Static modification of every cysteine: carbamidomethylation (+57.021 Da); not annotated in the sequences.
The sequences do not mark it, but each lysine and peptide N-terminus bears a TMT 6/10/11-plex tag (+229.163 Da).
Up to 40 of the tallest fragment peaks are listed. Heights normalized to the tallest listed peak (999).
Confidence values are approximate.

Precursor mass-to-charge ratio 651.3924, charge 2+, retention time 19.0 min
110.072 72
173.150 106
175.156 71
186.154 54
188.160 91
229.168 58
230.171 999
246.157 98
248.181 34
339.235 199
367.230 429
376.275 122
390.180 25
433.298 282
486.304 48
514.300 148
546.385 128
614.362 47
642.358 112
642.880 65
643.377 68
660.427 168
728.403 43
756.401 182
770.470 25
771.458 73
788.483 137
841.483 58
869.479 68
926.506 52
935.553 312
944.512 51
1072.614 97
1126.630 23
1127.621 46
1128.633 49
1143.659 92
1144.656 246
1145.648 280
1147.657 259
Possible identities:
#1 HFQNLGK | secure
Molecular formula: C54[13C]8H98N14[15N]2O14
Precursor mass error: +3.5 ppm
Matched intensity: 68%
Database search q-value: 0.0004
Protein's organism: Homo sapiens
Observed mass: 1300.770 Da
Assignments: 376.275 -> y1; 433.298 -> y2; 546.385 -> y3; 660.427 -> y4; 788.483 -> y5; 935.553 -> y6; 367.230 -> b1; 514.300 -> b2; 642.358 -> b3; 756.401 -> b4; 869.479 -> b5; 926.506 -> b6; 771.458 -> y5-NH3; 339.235 -> a1; 486.304 -> a2; 614.362 -> a3; 728.403 -> a4; 642.880 -> precursor-NH3 2+; 390.180 -> internal FQN; 110.072 -> Imm-H; 230.171 -> intact tag; 643.377 -> precursor-NH3 2+ iso1

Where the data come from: The sample under study is from Homo sapiens. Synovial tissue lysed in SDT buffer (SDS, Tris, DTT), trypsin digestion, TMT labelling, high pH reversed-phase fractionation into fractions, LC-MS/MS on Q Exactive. Sample details: run type: fraction series; material: synovial tissue; mixed groups: rheumatoid arthritis pools and osteoarthritis pools; extract: high pH reversed-phase peptide fraction. The protease used was trypsin. Spectra from Q Exactive, fragmentation method HCD.